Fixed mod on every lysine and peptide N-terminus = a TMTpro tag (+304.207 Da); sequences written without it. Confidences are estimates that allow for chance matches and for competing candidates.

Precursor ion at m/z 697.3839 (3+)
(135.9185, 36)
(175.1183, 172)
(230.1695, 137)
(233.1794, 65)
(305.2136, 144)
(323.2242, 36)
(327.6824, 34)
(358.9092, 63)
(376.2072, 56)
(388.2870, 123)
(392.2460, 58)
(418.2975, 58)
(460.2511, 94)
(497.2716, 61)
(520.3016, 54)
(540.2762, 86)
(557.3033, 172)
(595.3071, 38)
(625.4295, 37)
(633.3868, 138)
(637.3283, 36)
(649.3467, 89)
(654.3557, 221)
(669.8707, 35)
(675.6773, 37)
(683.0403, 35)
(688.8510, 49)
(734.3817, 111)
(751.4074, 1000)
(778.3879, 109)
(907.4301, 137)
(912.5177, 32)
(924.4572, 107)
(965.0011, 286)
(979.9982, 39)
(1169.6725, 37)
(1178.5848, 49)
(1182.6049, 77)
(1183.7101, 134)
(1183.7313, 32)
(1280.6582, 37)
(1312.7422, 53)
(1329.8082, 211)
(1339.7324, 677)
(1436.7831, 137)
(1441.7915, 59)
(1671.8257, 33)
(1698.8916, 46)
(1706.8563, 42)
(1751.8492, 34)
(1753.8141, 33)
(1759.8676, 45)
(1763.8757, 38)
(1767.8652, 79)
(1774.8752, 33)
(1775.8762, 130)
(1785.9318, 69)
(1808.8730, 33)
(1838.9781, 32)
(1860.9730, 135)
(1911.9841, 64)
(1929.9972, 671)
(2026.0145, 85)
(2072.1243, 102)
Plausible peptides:
1) SQEEEKPPPPSTR 99%
Formula: C78[13C]14H150N20[15N]4O30; Mass error: -0.1 ppm; Bond coverage: 10 of 12; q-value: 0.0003; Organism: Mus musculus; Order taken from the database: P10-T12
Annotation:
- 175.1183: y1+
- 305.2136: intact tag
- 327.6824: y6++
- 376.2072: y7++
- 392.2460: b1+
- 460.2511: y4+
- 520.3016: b2+
- 540.2762: y5-NH3+
- 557.3033: y5+
- 637.3283: y6-NH3+
- 649.3467: b3+
- 654.3557: y6+
- 734.3817: y7-NH3+
- 751.4074: y7+
- 778.3879: b4+
- 907.4301: b5+
- 1183.7101: y8+
- 1312.7422: y9+
- 1339.7324: b6+
- 1436.7831: b7+
- 1441.7915: y10+
- 1698.8916: y12+

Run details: Sampled organism(s): Mus musculus. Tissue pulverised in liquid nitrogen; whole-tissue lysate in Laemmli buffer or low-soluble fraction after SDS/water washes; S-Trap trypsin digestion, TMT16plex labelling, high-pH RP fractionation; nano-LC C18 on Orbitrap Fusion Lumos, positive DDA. The peptides result from digestion with trypsin. MS used: Orbitrap Fusion Lumos.